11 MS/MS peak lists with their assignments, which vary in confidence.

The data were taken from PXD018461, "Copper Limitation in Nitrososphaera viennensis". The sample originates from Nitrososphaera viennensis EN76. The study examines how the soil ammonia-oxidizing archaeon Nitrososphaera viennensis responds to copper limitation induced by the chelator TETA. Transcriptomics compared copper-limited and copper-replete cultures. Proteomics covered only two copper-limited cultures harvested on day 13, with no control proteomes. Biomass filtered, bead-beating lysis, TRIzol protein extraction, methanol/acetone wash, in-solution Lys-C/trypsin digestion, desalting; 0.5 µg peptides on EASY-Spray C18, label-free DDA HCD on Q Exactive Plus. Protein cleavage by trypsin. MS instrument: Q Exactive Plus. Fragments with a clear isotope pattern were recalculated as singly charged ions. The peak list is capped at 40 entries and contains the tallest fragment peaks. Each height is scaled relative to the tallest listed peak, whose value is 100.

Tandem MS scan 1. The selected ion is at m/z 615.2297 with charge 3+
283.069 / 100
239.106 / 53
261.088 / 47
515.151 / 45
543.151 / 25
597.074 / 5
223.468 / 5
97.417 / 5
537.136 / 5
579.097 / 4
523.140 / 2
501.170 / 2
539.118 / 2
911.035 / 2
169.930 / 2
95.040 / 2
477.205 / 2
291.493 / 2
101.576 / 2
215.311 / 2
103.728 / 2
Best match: not identified

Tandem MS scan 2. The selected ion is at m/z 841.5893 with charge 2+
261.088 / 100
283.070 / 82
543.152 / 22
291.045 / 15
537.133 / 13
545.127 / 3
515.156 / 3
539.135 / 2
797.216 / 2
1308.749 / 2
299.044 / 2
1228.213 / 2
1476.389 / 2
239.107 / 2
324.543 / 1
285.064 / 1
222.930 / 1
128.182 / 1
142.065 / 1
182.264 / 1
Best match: no peptide assigned

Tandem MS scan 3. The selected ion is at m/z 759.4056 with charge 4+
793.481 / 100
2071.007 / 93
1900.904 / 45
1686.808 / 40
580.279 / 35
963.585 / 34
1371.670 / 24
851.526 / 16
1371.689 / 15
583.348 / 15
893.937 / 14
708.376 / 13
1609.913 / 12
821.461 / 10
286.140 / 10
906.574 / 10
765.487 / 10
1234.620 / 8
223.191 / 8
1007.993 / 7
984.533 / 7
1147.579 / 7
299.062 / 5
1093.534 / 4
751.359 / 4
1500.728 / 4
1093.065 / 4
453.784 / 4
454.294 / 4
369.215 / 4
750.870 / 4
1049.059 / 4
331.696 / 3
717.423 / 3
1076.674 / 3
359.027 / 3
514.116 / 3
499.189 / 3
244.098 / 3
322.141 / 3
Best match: unassigned

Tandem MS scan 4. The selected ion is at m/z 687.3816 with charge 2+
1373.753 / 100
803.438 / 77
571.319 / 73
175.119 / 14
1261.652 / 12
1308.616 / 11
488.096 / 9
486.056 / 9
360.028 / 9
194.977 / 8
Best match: AVYVVRDPEVAR
Confidence in the match: 60%
Peaks accounted for:
175.119 y1
571.319 y5
803.438 b7
1373.753 precursor

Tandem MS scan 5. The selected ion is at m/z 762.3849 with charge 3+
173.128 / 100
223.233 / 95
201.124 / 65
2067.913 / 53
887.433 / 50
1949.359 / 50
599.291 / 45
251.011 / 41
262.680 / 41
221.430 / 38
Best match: VTLYESGHVVGGSTVTVEHEGK
Confidence in the match: 55%
Peaks accounted for:
201.124 b2
887.433 b8
173.128 a2

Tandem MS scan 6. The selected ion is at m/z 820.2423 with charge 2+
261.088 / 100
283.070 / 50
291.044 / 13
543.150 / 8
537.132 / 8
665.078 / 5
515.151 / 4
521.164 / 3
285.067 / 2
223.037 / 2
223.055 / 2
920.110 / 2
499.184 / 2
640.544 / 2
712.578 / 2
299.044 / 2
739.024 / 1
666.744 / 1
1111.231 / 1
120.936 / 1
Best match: none found

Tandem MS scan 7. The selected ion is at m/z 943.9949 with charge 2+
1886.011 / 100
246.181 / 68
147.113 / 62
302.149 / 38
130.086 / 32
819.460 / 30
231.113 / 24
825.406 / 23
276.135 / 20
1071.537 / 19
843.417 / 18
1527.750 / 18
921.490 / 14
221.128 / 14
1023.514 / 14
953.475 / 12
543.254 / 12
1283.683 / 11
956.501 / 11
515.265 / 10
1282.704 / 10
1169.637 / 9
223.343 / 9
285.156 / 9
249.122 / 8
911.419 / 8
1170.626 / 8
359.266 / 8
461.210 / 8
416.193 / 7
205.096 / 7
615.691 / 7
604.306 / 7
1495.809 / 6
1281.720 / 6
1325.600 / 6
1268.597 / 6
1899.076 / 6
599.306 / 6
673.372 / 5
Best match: unidentified

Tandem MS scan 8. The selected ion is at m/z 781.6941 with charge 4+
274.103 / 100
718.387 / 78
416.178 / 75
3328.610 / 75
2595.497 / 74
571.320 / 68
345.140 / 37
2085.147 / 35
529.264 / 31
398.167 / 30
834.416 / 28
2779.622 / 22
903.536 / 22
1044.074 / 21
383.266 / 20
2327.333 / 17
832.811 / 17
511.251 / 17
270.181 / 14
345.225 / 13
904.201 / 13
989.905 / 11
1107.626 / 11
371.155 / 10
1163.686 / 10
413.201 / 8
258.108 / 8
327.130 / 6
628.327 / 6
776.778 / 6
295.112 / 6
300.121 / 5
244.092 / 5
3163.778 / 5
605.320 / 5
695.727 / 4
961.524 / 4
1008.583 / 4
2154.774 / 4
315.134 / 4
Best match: unknown

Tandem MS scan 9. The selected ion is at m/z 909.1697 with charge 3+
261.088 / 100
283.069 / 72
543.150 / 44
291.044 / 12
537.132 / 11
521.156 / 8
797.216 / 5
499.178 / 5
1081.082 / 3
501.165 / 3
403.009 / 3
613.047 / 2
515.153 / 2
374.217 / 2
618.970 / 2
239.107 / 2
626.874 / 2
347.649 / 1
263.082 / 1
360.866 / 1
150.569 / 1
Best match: no reliable match

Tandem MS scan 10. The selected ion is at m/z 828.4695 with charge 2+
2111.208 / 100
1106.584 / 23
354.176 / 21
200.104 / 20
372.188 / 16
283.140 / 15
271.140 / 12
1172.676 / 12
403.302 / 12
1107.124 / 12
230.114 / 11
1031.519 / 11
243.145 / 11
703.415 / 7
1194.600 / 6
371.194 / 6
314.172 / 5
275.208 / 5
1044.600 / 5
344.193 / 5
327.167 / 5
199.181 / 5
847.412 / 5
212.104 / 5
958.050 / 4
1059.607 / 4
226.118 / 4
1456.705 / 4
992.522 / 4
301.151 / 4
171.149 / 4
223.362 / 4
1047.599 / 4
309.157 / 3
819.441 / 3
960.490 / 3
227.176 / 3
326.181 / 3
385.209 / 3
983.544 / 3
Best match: unassigned

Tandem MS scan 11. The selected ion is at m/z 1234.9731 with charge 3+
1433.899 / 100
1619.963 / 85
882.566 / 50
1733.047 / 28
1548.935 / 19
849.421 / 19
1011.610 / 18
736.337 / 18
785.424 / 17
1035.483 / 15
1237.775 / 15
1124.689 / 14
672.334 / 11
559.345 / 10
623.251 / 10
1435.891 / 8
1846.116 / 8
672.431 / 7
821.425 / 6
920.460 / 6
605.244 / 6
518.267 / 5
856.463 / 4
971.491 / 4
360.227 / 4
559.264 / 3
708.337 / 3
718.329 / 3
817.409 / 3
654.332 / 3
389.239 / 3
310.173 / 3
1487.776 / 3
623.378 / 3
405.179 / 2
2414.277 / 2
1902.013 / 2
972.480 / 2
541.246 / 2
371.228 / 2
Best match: LVFFSPVNDASLPEGIDGIMLGGGFPEVLADRLEK
Confidence in the match: 55%
Peaks accounted for:
389.239 y3
1487.776 y14
1902.013 y18
360.227 b3
371.228 y3-H2O